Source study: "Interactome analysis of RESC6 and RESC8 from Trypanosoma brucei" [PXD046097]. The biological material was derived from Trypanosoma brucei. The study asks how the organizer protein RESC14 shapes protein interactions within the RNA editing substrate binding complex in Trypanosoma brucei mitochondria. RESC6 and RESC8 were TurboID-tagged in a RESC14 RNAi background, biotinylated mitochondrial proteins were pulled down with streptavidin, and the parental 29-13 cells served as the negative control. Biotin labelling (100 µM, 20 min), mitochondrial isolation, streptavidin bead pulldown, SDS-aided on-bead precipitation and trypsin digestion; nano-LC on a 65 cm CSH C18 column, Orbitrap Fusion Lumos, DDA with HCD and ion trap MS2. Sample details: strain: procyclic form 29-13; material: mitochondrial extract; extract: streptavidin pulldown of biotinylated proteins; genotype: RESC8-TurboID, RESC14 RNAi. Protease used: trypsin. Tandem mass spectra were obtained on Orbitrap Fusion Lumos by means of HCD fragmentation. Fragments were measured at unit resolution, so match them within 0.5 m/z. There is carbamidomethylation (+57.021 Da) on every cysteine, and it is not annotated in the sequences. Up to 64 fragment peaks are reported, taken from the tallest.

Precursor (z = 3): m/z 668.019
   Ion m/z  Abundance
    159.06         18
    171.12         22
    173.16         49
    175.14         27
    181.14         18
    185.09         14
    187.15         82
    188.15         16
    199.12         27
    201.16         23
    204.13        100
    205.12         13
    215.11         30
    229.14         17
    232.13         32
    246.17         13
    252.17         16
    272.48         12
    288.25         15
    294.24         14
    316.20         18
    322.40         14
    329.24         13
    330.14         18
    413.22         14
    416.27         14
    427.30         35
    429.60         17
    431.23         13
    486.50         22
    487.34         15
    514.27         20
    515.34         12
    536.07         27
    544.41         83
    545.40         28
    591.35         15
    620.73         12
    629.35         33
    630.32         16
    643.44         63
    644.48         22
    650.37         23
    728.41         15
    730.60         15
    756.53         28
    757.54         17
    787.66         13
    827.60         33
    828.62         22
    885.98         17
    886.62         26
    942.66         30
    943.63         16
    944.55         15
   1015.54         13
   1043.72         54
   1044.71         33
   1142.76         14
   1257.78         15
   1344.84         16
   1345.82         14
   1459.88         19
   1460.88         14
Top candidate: CAPTLDSDVTDALVGALKR (prob. 0.99)
Mods: only the fixed ones
Molecular formula: C84H144N24O30S
Calculated monoisotopic mass: 2001.0201 Da
Explained intensity: 53%
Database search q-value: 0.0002
From protein: Dihydrolipoyl dehydrogenase (Q04933)
Residues: 218-236
Protein's organism: Trypanosoma brucei
Neutral mass: 2001.035 Da
Fragment assignments:
175.14	y_1
416.27	y_3
487.34	y_4
544.41	y_5
643.44	y_6
322.40	y_6^2
756.53	y_7
827.60	y_8
942.66	y_9
1043.72	y_10
1142.76	y_11
1257.78	y_12
629.35	y_12^2
1344.84	y_13
1459.88	y_14
730.60	y_14^2
885.98	y_17^2
591.35	y_17^3
232.13	b_2
329.24	b_3
204.13	a_2
545.40	y_5 isotope
644.48	y_6 isotope
757.54	y_7 isotope
828.62	y_8 isotope
943.63	y_9 isotope
1044.71	y_10 isotope
1345.82	y_13 isotope
1460.88	y_14 isotope